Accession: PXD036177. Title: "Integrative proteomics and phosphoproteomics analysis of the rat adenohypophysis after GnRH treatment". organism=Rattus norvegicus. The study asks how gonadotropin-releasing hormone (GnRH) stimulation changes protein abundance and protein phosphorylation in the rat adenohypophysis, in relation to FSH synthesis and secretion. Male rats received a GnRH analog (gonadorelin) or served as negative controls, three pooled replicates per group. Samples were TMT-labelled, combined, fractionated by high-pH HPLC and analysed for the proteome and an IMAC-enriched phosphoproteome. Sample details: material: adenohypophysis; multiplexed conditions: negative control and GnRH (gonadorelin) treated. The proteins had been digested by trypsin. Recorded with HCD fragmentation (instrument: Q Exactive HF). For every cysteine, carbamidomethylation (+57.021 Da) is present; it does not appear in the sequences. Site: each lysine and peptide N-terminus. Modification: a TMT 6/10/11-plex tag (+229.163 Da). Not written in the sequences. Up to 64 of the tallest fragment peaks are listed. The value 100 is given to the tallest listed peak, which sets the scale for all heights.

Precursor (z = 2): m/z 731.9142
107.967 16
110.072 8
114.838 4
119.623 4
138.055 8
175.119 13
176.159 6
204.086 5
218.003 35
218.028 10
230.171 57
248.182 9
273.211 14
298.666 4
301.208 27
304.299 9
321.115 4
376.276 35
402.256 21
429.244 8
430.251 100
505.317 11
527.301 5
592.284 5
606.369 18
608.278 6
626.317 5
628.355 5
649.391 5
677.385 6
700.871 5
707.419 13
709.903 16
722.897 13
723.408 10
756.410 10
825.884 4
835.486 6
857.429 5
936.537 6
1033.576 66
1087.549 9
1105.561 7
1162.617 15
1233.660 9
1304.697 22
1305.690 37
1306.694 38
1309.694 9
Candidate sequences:
1. AEPTQTTEK: high
PTMs: only the fixed ones
Calculated mass: 1461.8081 Da
Error: +3.9 ppm
Cleavages seen: 8 of 8
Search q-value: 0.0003
Protein match: Laminin subunit alpha-4 (Lama4, F1LTF8)
Position in protein: 1339-1347
Observed mass: 1461.814 Da
Order not shown by the fragments: none
Peak labels:
y1 376.276
y2 505.317
y3 606.369
y4 707.419
y7 1033.576
y8 1162.617
b1 301.208
b2 430.251
b3 527.301
b4 628.355
b5 756.410
b8 1087.549
a1 273.211
a2 402.256
prec-NH3++ 723.408
intact tag 230.171